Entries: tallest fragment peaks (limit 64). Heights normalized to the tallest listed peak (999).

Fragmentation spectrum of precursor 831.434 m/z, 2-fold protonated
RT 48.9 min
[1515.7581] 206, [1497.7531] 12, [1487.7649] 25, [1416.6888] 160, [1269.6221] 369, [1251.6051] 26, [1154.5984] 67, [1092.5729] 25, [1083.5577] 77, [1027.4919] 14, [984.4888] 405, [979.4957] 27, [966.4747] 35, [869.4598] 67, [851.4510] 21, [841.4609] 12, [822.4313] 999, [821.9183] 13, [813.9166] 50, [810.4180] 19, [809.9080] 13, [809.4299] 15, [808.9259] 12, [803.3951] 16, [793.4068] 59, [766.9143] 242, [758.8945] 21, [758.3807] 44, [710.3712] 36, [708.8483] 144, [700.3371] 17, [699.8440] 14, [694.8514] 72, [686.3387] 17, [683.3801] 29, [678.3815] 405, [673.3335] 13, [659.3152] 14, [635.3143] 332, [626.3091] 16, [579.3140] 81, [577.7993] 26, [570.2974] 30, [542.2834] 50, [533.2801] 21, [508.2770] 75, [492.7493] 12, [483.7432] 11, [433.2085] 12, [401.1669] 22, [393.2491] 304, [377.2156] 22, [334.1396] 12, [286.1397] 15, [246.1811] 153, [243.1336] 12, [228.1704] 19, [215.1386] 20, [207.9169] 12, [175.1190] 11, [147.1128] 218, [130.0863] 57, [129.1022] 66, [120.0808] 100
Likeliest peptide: ELGNRLWDVADFVK
Conf.: very high, 99%
Mods: none | Share of listed intensity explained: 94% | Cleavages seen: 11 of 13 | Measured neutral mass: 1660.853 Da
What each peak is: 120.0808 (imm. F), 129.1022 (y_1-H2O), 130.0863 (y_1-NH3), 147.1128 (y_1), 215.1386 (a_2), 228.1704 (y_2-H2O), 243.1336 (b_2), 246.1811 (y_2), 286.1397 (internal DVA), 334.1396 (internal ADF), 393.2491 (y_3), 401.1669 (internal DVAD), 433.2085 (internal VADF), 483.7432 (b_8-H2O(2+)), 492.7493 (b_8(2+)), 508.2770 (y_4), 533.2801 (b_9-H2O(2+)), 542.2834 (b_9(2+)), 570.2974 (b_5), 577.7993 (b_10(2+)), 579.3140 (y_5), 626.3091 (b_11-H2O(2+)), 635.3143 (b_11(2+)), 678.3815 (y_6), 683.3801 (b_6), 699.8440 (b_12-H2O(2+)), 700.3371 (b_12-NH3(2+)), 708.8483 (b_12(2+)), 710.3712 (y_12(2+)), 758.3807 (b_13(2+)), 766.9143 (y_13(2+)), 793.4068 (y_7), 822.4313 (precursor-H2O(2+)), 851.4510 (b_7-H2O), 869.4598 (b_7), 966.4747 (b_8-H2O), 979.4957 (y_8), 984.4888 (b_8), 1083.5577 (b_9), 1092.5729 (y_9), 1154.5984 (b_10), 1251.6051 (b_11-H2O), 1269.6221 (b_11), 1416.6888 (b_12), 1487.7649 (a_13), 1497.7531 (b_13-H2O), 1515.7581 (b_13)

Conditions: Recorded for this sample: run type: standard. These are HCD spectra. These are synthetic peptides, not a digest.